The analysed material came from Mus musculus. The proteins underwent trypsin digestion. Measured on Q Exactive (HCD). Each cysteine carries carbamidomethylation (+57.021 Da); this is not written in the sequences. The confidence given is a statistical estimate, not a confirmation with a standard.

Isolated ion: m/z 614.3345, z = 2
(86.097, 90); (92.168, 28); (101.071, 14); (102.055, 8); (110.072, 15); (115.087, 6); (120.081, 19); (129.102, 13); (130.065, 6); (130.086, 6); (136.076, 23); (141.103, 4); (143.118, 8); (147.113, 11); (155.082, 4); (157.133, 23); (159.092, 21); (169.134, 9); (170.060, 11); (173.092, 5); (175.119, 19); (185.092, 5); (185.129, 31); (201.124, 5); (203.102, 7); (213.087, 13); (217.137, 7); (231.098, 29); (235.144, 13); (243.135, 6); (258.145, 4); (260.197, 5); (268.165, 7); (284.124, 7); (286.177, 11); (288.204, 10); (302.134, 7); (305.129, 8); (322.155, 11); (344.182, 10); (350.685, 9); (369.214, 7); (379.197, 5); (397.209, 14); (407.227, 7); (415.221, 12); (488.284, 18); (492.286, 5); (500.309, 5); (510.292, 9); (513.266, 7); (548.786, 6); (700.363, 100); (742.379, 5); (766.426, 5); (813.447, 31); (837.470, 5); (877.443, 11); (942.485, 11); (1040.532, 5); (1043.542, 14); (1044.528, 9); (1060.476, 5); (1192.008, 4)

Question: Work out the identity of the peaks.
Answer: y1 (175.119) | y2 (288.204) | y4 (488.284) | y6 (700.363) | y6^2 (350.685) | y7 (813.447) | y7^2 (407.227) | y8 (942.485) | y9 (1043.542) | b2 (185.129) | b3 (286.177) | b4 (415.221) | y9-18^2 (513.266) | y10-18^2 (548.786) | b3-18 (268.165) | b4-18 (397.209) | b5-18 (510.292) | a2 (157.133) | int. AT-18 (155.082) | int. AT (173.092) | int. PD-28 (185.092) | int. TE-28 (203.102) | int. PD (213.087) | int. TE (231.098) | int. EL (243.135) | int. PDA (284.124) | int. ATE (302.134) | int. TEL (344.182) | immonium L/I (86.097) | immonium E (102.055)

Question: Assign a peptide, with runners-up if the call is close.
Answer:
1. LATELPDAELR	99%

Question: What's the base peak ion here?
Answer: m/z 700.363 is due to y6, that is, the last 6 residues (PDAELR), charge 1+.

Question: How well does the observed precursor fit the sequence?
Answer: Computed m/z 614.3326, giving +3.1 ppm error.